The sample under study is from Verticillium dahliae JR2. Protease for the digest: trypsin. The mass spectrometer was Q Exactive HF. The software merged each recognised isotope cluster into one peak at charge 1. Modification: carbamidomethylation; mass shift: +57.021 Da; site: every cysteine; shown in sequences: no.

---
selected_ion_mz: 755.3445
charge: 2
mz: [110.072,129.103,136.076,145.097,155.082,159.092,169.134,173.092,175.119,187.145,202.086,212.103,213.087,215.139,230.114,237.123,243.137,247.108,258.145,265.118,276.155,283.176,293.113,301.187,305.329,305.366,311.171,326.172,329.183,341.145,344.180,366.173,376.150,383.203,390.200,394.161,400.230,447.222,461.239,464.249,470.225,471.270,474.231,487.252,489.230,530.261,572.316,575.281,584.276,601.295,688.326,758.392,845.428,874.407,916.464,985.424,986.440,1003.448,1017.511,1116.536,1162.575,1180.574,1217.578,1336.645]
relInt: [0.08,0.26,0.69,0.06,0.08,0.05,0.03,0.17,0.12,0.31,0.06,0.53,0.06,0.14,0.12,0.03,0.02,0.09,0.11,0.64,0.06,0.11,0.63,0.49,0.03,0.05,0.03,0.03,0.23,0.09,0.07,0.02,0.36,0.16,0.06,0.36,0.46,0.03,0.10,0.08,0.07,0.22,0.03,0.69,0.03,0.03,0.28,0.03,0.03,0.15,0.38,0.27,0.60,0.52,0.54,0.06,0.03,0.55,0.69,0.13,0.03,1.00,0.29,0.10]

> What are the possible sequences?
YETIEWSNPNEK - 99%

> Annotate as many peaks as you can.
y1-18 = 129.10; imm Y = 136.08; imm W = 159.09; int. TI-28 = 187.15; int. NP = 212.10; int. TI = 215.14; y2-18 = 258.15; a2 = 265.12; y2 = 276.16; b2 = 293.11; int. ETI-18 = 326.17; int. PNE = 341.15; int. ETI = 344.18; b3-18 = 376.15; y3 = 390.20; b3 = 394.16; y4-17 = 470.23; y4 = 487.25; b4-18 = 489.23; int. TIEW = 530.26; y5 = 601.30; y6 = 688.33; y7 = 874.41; y8 = 1003.45; y9 = 1116.54; y10 = 1217.58

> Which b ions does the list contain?
b2 and b3.